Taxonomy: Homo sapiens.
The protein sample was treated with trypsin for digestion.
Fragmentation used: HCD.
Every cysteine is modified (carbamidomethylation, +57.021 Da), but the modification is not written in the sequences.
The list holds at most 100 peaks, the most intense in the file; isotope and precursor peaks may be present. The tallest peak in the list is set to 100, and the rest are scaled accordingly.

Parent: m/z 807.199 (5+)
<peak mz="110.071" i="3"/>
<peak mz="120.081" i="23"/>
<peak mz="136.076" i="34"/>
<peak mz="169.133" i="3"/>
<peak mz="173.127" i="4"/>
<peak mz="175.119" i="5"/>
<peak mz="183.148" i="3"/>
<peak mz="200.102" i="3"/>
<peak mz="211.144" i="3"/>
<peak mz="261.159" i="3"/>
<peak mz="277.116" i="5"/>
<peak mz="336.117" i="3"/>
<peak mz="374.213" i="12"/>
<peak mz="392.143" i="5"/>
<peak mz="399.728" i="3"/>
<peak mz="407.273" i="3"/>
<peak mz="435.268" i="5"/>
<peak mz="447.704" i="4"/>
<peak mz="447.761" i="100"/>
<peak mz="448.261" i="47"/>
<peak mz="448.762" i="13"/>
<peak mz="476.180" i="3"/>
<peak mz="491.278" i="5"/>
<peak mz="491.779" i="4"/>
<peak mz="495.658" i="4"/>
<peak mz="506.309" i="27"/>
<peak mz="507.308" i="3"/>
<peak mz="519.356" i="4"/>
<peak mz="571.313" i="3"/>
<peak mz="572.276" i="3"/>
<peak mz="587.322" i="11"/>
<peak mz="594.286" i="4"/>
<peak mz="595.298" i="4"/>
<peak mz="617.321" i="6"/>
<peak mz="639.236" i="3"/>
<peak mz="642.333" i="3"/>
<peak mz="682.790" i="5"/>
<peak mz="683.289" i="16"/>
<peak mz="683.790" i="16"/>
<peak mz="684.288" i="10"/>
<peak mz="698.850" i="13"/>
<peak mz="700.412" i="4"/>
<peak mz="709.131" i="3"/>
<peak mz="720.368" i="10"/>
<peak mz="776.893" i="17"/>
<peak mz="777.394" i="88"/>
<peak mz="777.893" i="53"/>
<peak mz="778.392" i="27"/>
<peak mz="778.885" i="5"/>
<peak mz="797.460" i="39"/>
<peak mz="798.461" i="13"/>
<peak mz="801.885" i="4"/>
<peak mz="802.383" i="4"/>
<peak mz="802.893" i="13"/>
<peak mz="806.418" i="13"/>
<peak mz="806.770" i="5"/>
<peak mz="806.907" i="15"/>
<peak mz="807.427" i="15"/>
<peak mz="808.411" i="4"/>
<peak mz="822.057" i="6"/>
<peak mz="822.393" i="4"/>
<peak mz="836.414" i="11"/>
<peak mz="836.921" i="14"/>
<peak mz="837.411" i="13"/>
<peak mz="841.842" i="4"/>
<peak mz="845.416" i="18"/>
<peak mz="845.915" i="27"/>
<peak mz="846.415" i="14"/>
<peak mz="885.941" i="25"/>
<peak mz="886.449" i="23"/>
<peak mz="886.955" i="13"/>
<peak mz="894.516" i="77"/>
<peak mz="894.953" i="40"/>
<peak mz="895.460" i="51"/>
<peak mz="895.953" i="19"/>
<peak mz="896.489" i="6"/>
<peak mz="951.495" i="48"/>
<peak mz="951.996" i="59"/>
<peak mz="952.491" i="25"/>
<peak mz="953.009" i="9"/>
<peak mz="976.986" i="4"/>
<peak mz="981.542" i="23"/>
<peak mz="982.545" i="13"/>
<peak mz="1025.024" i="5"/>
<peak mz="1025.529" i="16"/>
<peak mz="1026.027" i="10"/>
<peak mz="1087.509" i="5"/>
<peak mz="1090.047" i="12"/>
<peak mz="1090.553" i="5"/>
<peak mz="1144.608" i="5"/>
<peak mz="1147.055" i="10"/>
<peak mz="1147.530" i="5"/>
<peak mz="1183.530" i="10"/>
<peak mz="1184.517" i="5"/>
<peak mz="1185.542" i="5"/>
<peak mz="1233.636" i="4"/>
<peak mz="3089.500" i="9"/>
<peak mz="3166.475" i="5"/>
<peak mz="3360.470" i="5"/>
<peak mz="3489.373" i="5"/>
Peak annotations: 175.119 is y1, 374.213 is y3, 587.322 is y5, 797.460 is y7, 894.516 is y8, 447.761 is y8^2+, 981.542 is y9, 491.278 is y9^2+, 1144.608 is y10, 435.268 is b4, 506.309 is b5, 700.412 is b7, 720.368 is b13^2+, 845.416 is b15^2+, 894.953 is b16^2+, 951.495 is b17^2+, 1025.024 is b18^2+, 1147.055 is b20^2+, 836.414 is b15-18^2+, 885.941 is b16-18^2+, 407.273 is a4, 183.148 is internal PL-28, 200.102 is internal AQ, 211.144 is internal PL, 261.159 is internal LF, 277.116 is internal FE, 336.117 is internal DGY, 392.143 is internal FED, 110.071 is immonium H, 120.081 is immonium F, 136.076 is immonium Y, 448.261 is y8^2+ isotope, 448.762 is y8^2+ 2nd isotope, 491.779 is y9^2+ isotope, 507.308 is b5 isotope, 798.461 is y7 isotope, 836.921 is b15-18^2+ isotope, 845.915 is b15^2+ isotope, 846.415 is b15^2+ 2nd isotope, 886.449 is b16-18^2+ isotope, 886.955 is b16-18^2+ 2nd isotope, 895.460 is b16^2+ isotope, 951.996 is b17^2+ isotope, 952.491 is b17^2+ 2nd isotope, 982.545 is y9 isotope, 1025.529 is b18^2+ isotope, 1026.027 is b18^2+ 2nd isotope
Assignment: ALIHAPPQRPQDDYSVLFEDTSYADGYSPPLNVAQR via the M+1 peak
Match confidence: 0.90
PTMs: none | Molecular formula: C180H268N48O58 | Backbone bonds with an ion: 16 of 35 | Protein's organism: Homo sapiens | Observed mass: 4030.959 Da (M+1 peak) | Order not shown by the fragments: A1-H4, Q8-D13, Y14-S15, E19-D20, T21-G26, P30-L31, N32-V33, A34-Q35